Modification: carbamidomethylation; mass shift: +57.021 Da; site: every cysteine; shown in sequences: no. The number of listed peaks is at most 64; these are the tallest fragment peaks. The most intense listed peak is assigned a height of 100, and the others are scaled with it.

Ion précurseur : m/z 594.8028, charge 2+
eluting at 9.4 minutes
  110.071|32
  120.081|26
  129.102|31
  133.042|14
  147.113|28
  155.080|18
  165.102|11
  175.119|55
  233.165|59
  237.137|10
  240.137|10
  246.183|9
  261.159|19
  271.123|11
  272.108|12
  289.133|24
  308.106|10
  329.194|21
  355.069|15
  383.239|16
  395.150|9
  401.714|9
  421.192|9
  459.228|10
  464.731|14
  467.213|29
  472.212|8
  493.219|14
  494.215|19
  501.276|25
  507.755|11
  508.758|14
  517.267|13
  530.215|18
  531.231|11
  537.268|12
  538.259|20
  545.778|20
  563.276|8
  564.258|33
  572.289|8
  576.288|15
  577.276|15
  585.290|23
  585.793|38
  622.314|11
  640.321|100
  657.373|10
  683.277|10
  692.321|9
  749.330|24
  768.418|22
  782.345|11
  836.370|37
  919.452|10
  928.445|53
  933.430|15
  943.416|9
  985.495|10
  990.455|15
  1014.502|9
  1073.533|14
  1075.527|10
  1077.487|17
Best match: LFCKPCHVK
P(correct): 99%
Modifications: only the fixed ones; Chemical formula: C53H85N15O12S2; Calculated monoisotopic mass: 1187.5944 Da; Error: -2.8 ppm; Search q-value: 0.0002; Protein: Filamin-binding LIM protein 1 (FBLIM1, Q1JQB5); Location: 363-371
Assignments: 110.071 = imm H, 120.081 = imm F, 129.102 = y1-H2O, 133.042 = imm C(cam), 147.113 = y1, 233.165 = a2, 246.183 = y2, 261.159 = b2, 383.239 = y3, 395.150 = int(PCH), 421.192 = b3, 464.731 = y7 2+, 472.212 = b7 2+, 494.215 = int(PCHV), 538.259 = y8 2+, 585.793 = precursor-H2O 2+, 640.321 = y5, 768.418 = y6, 928.445 = y7, 943.416 = b7, 1075.527 = y8
Another precursor seems to contribute: LSGPSGQAGTCR (2+), giving 175.119 = y1, 493.219 = y4, 564.258 = y5, 749.330 = y7, 836.370 = y8

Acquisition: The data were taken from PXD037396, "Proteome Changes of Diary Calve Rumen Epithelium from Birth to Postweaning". The origin of the sample is Bos taurus. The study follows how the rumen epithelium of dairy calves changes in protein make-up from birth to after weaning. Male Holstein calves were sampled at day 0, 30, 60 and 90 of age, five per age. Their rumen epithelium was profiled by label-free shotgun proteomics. Conditions of this sample: strain: Holstein; material: rumen epithelium. Enzymatic digestion was performed using trypsin. For these measurements the instrument was Q Exactive HF and fragmentation was done by HCD.